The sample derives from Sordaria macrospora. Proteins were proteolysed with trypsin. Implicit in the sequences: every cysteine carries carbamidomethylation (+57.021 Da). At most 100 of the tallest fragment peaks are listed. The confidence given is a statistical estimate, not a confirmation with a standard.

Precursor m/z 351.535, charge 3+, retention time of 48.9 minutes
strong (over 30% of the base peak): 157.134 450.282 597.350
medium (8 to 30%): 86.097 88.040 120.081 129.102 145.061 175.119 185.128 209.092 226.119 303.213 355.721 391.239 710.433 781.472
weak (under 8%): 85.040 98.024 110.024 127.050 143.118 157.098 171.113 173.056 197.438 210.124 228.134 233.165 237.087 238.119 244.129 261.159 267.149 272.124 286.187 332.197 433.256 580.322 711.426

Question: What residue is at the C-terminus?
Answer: R = arginine.

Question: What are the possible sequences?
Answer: DGVALFFKR, very strong, 99%

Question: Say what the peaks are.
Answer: 86.097: Imm-L/I | 88.040: a1 | 120.081: Imm-F | 129.102: internal GV-CO | 143.118: internal VA-CO | 145.061: a2 | 157.098: internal GV | 157.134: internal AL-CO | 171.113: internal VA | 173.056: b2 | 175.119: y1 | 185.128: internal AL | 228.134: internal GVA | 244.129: a3 | 261.159: y6 3+ | 272.124: b3 | 286.187: y2-NH3 | 303.213: y2 | 332.197: internal ALF | 355.721: y5 2+ | 391.239: y6 2+ | 433.256: y3-NH3 | 450.282: y3 | 580.322: y4-NH3 | 597.350: y4 | 710.433: y5 | 781.472: y6